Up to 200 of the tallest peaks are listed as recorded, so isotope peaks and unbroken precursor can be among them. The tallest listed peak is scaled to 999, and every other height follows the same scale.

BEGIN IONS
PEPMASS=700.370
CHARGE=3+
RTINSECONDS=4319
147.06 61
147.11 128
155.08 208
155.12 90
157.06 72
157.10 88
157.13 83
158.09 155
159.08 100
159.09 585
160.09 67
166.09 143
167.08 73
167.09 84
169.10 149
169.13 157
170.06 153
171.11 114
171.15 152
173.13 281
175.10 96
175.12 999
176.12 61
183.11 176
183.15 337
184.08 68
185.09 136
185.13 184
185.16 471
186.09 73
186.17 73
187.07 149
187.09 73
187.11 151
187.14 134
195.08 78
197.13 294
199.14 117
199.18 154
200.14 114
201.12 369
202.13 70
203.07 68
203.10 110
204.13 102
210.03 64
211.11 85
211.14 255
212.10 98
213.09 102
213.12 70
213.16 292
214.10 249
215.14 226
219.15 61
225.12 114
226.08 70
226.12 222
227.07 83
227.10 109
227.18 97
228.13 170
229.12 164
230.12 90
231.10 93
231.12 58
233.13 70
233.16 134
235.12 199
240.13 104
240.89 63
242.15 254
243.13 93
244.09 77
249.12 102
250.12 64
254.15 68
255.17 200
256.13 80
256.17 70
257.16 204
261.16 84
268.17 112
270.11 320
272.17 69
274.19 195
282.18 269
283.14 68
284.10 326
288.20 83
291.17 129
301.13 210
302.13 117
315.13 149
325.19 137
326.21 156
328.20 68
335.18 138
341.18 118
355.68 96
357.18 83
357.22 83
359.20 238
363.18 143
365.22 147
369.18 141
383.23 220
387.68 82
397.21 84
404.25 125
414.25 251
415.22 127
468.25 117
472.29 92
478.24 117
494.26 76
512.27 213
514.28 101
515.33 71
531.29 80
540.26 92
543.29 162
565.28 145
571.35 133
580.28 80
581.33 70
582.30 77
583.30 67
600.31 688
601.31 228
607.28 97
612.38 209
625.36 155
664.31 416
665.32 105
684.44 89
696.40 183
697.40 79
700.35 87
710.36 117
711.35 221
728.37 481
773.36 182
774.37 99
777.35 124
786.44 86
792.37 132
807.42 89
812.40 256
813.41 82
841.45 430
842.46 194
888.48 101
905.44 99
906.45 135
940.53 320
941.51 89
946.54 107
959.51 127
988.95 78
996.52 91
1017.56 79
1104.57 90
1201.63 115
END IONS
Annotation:
175.12 → y1
600.31 → y6-CH4SO
159.09 → imm. W
728.37 → y7-CH4SO
841.45 → y8-CH4SO
664.31 → y6
284.10 → b2-NH3
940.53 → y9-CH4SO
282.18 → internal-PLA
812.40 → b7
414.25 → y4-CH4SO
601.31 → y6-CH4SO isotope
383.23 → internal-PLAT
512.27 → internal-PLATE
301.13 → b2
257.16 → y2-NH3
274.19 → y2
842.46 → y8-CH4SO isotope
543.29 → y10-H2O 2+
158.09 → y1-NH3
625.36 → internal-PLATEI
315.13 → internal-QGE
565.28 → b5-NH3
325.19 → internal-NPL
792.37 → y7
415.22 → internal-LATE
302.13 → internal-ATE
478.24 → y4
665.32 → y6 isotope
905.44 → y8
607.28 → y5
996.52 → b9
357.22 → y3-CH4SO
387.68 → y7-H2O 2+
813.41 → b7 isotope
244.09 → internal-GEG
582.30 → b5
226.08 → internal-GEG-H2O
160.09 → imm. W isotope
176.12 → y1 isotope
Proposed peptide: WNPLATEIAVVLQGEGM(ox)VR
Reliability: confident
Modified residues: oxidation on M17
Theoretical neutral mass: 2098.0881 Da
Matched intensity: 36%
Backbone bonds with an ion: 11 of 18
Precursor neutral mass: 2098.088 Da
Cleavage: one end was not made by the enzyme
Order taken from the database: W1-N2, P3-A5, T6-E7, I8-A9, G16-M17

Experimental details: The enzyme used for digestion was trypsin. Frag. method: HCD.